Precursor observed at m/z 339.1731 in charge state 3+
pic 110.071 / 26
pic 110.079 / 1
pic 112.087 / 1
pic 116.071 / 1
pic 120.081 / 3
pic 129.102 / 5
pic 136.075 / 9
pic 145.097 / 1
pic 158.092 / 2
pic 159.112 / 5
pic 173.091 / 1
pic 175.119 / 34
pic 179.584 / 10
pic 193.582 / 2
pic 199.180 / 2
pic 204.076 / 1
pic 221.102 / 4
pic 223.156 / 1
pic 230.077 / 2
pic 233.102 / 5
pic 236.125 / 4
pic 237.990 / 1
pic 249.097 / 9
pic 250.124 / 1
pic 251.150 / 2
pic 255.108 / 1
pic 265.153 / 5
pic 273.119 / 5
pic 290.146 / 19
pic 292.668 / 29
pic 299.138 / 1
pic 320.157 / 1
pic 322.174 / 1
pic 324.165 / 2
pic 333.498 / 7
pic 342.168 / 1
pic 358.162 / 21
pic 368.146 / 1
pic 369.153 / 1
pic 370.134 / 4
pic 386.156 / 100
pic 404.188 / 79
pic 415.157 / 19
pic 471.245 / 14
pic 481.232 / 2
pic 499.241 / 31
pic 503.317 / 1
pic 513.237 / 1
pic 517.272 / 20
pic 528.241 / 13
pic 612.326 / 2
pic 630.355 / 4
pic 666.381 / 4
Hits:
* (-17.03)-QHHLLNDR	0.99
PTMs: cyclisation to pyroglutamate on the N-terminus
Molecular formula: C43H66N16O13
Theoretical neutral mass: 1014.4995 Da
Precursor error: -2.0 ppm
Explained intensity: 74%
Cleavages seen: 6 of 7
Source protein: Hamartin (TSC1, Q92574)
Residues: 435-442
Taxon: Homo sapiens
Neutral mass: 1014.497 Da
Annotation: y(1) (175.119), y(2) (290.146), y(3) (404.188), y(4) (517.272), y(5) (630.355), b(2) (249.097), b(3) (386.156), b(3)^2+ (193.582), b(4) (499.241), b(4)^2+ (250.124), b(5) (612.326), y(1)-NH3 (158.092), y(2)-NH3 (273.119), b(3)-H2O (368.146), b(4)-H2O (481.232), a(2) (221.102), a(3) (358.162), a(4) (471.245), p-NH3^3+ (333.498), int(HL-CO) (223.156), int(ND) (230.077), int(HL) (251.150), imm(H) (110.071), imm(R-NH3) (112.087)

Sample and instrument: Organism of origin: Homo sapiens. Peptides were produced with trypsin as the protease. Fragmentation: HCD.